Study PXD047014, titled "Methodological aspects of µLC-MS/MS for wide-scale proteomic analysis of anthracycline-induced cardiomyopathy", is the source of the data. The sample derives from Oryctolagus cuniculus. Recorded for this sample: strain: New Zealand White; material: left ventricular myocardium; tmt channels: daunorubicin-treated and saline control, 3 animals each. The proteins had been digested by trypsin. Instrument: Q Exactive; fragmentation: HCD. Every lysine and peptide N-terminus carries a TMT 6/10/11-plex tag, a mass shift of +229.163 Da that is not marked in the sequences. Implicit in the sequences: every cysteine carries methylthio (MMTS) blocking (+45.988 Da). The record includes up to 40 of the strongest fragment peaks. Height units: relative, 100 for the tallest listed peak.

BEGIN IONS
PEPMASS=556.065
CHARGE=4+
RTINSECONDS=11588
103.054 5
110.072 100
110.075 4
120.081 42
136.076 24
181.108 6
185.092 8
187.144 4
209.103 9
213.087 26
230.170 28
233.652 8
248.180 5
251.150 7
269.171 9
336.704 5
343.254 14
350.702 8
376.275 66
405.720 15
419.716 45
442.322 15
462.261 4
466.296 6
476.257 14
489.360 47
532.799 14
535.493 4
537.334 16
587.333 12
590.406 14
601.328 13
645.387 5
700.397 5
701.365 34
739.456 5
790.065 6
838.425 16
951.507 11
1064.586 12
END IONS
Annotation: 110.072 = immonium H | 120.081 = immonium F | 181.108 = internal HA-CO | 185.092 = internal PD-CO | 209.103 = internal HA | 213.087 = internal PD | 230.170 = cleaved tag | 251.150 = internal HL | 343.254 = b1 | 376.275 = y1 | 419.716 = b5^2 | 476.257 = b6^2 | 489.360 = y2 | 532.799 = b7^2 | 590.406 = y3 | 601.328 = b8^2 | 701.365 = b4 | 838.425 = b5 | 951.507 = b6 | 1064.586 = b7
Suggested sequence: LNEDHLLHAPDFTIK
ID confidence: high
Modified residues: only the fixed ones
Formula: C96[13C]8H163N23[15N]2O28
Monoisotopic mass: 2220.2308 Da
Bond coverage: 9 of 14
Protein: Myomesin-1 (MYOM1, A0A5F9DAG5)
Location: 291-305
Species: Oryctolagus cuniculus
Neutral mass: 2220.231 Da